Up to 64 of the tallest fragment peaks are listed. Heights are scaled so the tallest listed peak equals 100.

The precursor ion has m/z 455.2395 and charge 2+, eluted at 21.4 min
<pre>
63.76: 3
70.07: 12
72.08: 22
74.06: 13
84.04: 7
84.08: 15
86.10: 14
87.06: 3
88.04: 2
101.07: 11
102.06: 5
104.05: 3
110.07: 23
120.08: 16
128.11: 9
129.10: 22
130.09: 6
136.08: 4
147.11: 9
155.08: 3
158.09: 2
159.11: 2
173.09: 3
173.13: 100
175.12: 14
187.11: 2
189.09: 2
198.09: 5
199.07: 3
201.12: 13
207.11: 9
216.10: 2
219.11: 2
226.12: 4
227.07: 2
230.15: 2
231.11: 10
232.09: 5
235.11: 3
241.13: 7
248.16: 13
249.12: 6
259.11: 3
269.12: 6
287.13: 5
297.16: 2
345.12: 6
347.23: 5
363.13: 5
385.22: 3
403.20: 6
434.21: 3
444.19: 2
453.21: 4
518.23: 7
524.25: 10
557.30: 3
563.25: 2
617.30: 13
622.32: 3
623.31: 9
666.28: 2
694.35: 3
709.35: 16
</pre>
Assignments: 147.11 = y1+ +K; 248.16 = y2+ +T; 347.23 = y3+ +V; 622.32 = y6+ +GSM; 709.35 = y7+ +S; 201.12 = b2+ +TV; 563.25 = b6+; 129.10 = y1-H2O+; 130.09 = y1-NH3+; 230.15 = y2-H2O+; 74.06 = a1+; 173.13 = a2+; 232.09 = internal SGS; 363.13 = internal SGSM; 72.08 = Imm-V; 84.08 = Imm-K-NH3; 104.05 = Imm-M
Putative peptide: TVSGSMVTK (secure)
Modified residues: none
Molecular formula: C37H68N10O14S
Mass error: +0.8 ppm
Bond coverage: 5 of 8
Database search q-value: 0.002
From protein: Ubiquitin carboxyl-terminal hydrolase 3 (UBP3, Q01477)
Protein positions: 367-375
Protein's organism: Saccharomyces cerevisiae
Residues whose order the peaks leave open: T1-V2, G4-M6

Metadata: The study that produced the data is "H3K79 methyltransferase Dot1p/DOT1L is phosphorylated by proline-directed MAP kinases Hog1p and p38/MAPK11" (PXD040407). Source species: Saccharomyces cerevisiae. Sample conditions: material: purified Dot1p protein (gel band). The proteins had been digested by trypsin. The instrument used was Q Exactive HF.